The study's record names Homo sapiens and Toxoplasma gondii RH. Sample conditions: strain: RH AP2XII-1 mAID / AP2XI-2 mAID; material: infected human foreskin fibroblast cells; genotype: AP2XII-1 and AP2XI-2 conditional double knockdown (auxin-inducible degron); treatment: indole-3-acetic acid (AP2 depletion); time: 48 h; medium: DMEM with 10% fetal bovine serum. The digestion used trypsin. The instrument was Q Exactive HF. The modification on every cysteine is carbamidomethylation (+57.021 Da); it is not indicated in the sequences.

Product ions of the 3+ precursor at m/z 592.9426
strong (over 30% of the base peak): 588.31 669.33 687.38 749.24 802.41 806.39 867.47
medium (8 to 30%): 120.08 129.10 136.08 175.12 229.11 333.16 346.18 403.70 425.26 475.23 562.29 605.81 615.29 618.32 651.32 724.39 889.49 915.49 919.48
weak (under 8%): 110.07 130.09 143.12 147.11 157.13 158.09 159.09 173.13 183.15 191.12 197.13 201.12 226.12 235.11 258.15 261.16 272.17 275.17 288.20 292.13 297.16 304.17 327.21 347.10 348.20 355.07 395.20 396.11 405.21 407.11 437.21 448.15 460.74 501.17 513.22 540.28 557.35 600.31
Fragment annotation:
ion	m/z
y1 +R	175.12
y3 +GN	346.18
y4 +E	475.23
y5 +I	588.31
y6 +V	687.38
y7 +D	802.41
y8 +I	915.49
b3 +CDA	347.10
b4 +T	448.15
b7 +ADD	749.24
y1-NH3	158.09
b5-H2O	501.17
Proposed peptide: CDATADDIIDVIEGNR
Certainty: almost certain
Other contenders: n/a
Precursor error: +3.6 ppm
Share of listed intensity explained: 37%
From protein: Developmentally-regulated GTP-binding protein 1 (BN1205_104020, B9PNY3)
Neutral mass: 1775.806 Da
Another precursor seems to contribute: NAFACFDEEASGFIHEDHLR, 4+, precursor 592.01. Ions: y2 288.20, b3 333.16, y3 425.26, y5 669.33, y6 806.39, y7 919.48